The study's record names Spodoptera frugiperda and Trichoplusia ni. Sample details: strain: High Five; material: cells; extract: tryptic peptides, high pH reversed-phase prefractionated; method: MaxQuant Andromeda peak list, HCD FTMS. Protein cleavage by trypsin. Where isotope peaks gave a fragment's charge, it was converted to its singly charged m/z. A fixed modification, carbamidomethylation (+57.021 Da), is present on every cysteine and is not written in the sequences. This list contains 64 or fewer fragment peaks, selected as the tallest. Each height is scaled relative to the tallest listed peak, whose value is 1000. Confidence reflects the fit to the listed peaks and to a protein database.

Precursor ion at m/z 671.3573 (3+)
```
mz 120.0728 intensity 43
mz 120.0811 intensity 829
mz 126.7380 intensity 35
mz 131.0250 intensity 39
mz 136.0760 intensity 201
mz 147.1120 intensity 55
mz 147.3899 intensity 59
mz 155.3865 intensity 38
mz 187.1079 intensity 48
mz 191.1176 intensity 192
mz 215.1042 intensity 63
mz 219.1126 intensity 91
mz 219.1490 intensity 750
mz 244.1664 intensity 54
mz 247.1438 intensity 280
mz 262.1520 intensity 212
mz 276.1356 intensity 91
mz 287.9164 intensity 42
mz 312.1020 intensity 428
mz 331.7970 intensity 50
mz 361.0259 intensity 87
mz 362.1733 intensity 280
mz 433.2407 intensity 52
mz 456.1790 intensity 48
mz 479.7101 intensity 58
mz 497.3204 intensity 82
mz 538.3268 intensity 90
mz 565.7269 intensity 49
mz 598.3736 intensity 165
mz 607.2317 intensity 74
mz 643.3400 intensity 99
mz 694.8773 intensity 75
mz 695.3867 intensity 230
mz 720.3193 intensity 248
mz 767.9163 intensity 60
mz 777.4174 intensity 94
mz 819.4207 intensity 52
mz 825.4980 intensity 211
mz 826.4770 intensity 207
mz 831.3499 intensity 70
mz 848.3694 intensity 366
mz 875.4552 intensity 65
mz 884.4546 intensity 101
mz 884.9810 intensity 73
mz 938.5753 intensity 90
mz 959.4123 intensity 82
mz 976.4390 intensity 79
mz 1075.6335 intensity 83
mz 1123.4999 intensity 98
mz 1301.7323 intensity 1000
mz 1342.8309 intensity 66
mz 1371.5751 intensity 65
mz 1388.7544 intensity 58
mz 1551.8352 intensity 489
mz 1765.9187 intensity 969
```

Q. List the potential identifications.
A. FVDVYSPEHLNITPRPK - very strong

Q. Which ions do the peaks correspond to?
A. imm. F (120.08) | imm. Y (136.08) | y1 (147.11) | internal-VD-CO (187.11) | internal-VD (215.10) | a2 (219.15) | y2 (244.17) | b2 (247.14) | b3 (362.17) | y4 (497.32) | y9 2+ (538.33) | y5 (598.37) | y12 2+ (694.88) | y13-NH3 2+ (767.92) | y7 (825.50) | y8 (938.58) | y9 (1075.63) | y11 (1301.73) | y12 (1388.75) | y13 (1551.84) | y15 (1765.92)

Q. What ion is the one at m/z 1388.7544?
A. m/z 1388.7544, ion y12, the last 12 residues (SPEHLNITPRPK), charge 1+.

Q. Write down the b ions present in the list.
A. b2 and b3.